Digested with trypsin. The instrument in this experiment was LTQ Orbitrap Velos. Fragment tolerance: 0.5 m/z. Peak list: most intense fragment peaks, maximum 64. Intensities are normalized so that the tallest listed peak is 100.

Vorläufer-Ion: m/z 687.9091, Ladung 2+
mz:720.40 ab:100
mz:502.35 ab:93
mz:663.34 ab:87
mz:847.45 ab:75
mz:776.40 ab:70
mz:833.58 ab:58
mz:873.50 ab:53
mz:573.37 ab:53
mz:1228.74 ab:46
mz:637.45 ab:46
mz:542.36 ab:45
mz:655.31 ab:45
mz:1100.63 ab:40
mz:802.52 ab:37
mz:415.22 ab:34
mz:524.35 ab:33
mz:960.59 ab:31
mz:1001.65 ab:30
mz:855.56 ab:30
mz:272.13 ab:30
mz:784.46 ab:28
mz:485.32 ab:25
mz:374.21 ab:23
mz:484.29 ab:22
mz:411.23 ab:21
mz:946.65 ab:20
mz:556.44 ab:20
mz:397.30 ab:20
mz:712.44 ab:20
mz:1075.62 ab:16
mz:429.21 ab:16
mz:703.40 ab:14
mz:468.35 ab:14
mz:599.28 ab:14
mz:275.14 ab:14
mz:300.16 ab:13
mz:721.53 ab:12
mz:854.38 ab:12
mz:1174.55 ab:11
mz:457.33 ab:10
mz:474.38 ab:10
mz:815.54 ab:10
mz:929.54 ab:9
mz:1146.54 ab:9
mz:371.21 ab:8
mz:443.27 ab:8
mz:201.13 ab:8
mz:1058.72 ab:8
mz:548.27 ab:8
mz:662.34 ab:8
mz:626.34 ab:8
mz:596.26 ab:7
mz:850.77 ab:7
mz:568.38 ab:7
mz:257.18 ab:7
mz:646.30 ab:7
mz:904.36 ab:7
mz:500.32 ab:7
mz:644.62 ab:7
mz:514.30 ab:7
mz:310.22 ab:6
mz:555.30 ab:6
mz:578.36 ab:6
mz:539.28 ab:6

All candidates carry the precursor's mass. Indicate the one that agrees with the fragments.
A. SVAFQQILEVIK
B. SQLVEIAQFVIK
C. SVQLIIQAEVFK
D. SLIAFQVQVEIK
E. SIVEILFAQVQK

Select E (SIVEILFAQVQK). How many b and y ions does each candidate match? 3 for A, 3 for B, 4 for C, 4 for D and 20 for E.

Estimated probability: 99%
Identified fragments: 201.13 = b2; 257.18 = y2-H2O; 272.13 = a3; 275.14 = y2; 300.16 = b3; 374.21 = y3; 411.23 = b4-H2O; 429.21 = b4; 484.29 = y4-H2O; 485.32 = y4-NH3; 502.35 = y4; 514.30 = a5; 524.35 = b5-H2O; 542.36 = b5; 555.30 = y5-H2O; 556.44 = y5-NH3; 573.37 = y5; 637.45 = b6-H2O; 644.62 = y11 2+; 655.31 = b6; 703.40 = y6-NH3; 720.40 = y6; 721.53 = y6 isotope; 784.46 = b7-H2O; 802.52 = b7; 815.54 = y7-H2O; 833.58 = y7; 855.56 = b8-H2O; 873.50 = b8; 929.54 = y8-NH3; 946.65 = y8; 1001.65 = b9; 1058.72 = y9-NH3; 1075.62 = y9; 1100.63 = b10; 1228.74 = b11